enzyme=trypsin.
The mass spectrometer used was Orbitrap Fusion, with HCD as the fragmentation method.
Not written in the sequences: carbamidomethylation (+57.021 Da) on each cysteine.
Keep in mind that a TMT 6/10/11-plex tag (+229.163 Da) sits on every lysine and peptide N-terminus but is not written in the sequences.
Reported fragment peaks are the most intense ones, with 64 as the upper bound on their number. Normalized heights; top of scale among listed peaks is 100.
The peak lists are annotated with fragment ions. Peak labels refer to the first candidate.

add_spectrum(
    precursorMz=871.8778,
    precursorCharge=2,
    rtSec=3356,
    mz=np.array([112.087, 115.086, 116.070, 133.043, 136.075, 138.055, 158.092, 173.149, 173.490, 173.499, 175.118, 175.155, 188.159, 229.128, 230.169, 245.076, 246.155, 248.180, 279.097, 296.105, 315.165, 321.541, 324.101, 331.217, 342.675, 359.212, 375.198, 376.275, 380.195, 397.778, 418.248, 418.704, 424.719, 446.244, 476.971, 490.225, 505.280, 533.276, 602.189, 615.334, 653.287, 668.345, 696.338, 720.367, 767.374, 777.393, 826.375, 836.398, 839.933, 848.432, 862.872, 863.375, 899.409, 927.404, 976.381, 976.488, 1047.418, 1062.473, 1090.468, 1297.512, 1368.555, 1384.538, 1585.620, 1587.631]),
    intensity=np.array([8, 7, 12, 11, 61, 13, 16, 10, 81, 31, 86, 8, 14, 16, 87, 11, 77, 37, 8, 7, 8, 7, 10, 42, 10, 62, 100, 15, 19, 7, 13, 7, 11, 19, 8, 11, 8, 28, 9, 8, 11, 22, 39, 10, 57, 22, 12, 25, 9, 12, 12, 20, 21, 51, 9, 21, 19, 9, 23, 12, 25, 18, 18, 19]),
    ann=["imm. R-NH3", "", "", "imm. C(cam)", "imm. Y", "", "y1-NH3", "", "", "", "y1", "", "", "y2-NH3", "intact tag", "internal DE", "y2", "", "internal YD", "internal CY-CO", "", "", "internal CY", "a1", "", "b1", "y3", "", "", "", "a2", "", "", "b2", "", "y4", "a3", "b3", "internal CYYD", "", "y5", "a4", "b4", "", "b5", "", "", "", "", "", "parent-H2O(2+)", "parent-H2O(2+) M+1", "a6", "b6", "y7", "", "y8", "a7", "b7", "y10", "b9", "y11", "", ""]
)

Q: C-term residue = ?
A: R = arginine.

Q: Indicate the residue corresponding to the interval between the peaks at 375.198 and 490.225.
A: Observed 115.027, residue mass 115.027, matched to aspartate (D).

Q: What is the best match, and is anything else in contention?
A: ESSYACYYDEAR (very strong, 99%)

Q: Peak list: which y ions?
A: y1, y2, y3, y4, y5, y7, y8, y10 and y11.

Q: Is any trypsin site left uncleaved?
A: None present.

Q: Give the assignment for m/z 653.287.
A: Ion: y5. m/z: 653.287. Corresponds to the last 5 residues (YDEAR), charge 1+.

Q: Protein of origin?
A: Legumain (LGMN, A0A0B8RSP0), residues 214 to 225.